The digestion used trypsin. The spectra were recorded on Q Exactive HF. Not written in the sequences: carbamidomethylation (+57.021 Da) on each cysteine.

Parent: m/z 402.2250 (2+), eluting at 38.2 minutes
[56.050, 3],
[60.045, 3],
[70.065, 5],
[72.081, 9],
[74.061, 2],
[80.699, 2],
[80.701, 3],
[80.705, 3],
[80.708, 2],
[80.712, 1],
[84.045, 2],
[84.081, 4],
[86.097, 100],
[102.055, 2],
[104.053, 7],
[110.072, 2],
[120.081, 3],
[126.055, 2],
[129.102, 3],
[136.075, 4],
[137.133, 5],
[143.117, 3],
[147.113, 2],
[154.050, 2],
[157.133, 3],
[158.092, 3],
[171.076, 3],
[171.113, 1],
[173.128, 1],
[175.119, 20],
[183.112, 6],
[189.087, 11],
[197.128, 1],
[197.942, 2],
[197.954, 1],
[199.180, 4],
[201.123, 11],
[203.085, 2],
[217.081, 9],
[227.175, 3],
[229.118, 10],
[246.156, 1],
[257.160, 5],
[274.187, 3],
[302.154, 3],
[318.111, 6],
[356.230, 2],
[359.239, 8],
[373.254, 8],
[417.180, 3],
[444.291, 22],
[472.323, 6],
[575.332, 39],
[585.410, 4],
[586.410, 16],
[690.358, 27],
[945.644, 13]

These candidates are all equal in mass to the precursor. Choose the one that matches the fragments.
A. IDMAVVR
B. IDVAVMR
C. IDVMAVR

Select A (IDMAVVR). A count of matched b and y ions gives 7 for A, 4 for B and 5 for C.

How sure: 0.99
Annotated peaks: 72.081 [imm(V)], 86.097 [imm(L/I)], 104.053 [imm(M)], 143.117 [AV-CO internal], 158.092 [y(1)-NH3], 171.113 [AV internal], 175.119 [y(1)], 201.123 [a(2)], 203.085 [MA internal], 229.118 [b(2)], 257.160 [y(2)-NH3], 274.187 [y(2)], 302.154 [MAV internal], 318.111 [DMA internal], 356.230 [y(3)-NH3], 373.254 [y(3)], 417.180 [DMAV internal], 444.291 [y(4)], 575.332 [y(5)], 690.358 [y(6)]